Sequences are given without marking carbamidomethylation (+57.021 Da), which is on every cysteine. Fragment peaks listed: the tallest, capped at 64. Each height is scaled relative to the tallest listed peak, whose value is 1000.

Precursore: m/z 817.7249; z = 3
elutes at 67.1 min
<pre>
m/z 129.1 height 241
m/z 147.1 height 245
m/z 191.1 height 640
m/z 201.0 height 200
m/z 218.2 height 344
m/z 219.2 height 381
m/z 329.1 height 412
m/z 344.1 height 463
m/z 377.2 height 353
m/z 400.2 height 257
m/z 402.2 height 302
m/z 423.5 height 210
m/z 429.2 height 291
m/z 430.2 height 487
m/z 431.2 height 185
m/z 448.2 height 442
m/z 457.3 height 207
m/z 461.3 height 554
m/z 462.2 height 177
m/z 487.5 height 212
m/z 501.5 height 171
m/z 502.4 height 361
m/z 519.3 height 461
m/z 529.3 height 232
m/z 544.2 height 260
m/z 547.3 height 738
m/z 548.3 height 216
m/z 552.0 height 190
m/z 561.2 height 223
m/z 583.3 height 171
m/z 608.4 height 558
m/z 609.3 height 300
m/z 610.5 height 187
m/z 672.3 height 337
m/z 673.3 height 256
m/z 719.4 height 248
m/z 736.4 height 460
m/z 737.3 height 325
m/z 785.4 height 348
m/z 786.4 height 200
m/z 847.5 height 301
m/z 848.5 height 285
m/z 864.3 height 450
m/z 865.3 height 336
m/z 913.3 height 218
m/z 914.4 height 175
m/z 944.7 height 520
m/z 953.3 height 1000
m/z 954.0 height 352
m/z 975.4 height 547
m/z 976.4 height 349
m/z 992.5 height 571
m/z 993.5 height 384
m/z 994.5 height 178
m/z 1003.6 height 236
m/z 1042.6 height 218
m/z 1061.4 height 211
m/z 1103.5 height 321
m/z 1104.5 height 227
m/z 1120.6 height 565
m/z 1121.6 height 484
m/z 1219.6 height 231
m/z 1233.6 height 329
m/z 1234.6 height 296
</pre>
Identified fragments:
147.1 y1 +K
218.2 y2 +A
461.3 y4 +DQ
608.4 y5 +F
736.4 y6 +Q
864.3 y7 +Q
992.5 y8 +Q
1120.6 y9 +Q
1233.6 y10 +L
953.3 y16 2+
219.2 b2 +AF
448.2 b5 +GGD
547.3 b6 +V
1003.6 b10
129.1 y1-H2O
719.4 y6-NH3
430.2 b5-H2O
529.3 b6-H2O
785.4 b15-H2O 2+
191.1 a2
431.2 b5-H2O iso1
462.2 y4 iso1
548.3 b6 iso1
993.5 y8 iso1
1121.6 y9 iso1
1234.6 y10 iso1
Peptide call: AFGGDVPMDLSQLQQQQFDQAK
Posterior probability: 0.99
Runners-up: none close
Modifications: none
Monoisotopic mass: 2450.1536 Da
Precursor mass error: -0.3 ppm
Explained intensity: 50%
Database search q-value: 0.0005
Order not fixed by the main ion series: A1-F2, G3-D5, P7-L10, S11-Q12, D19-Q20

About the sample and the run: The peptides result from digestion with trypsin. Spectra from Orbitrap Fusion, fragmentation method HCD. Fragment tolerance: 0.5 m/z.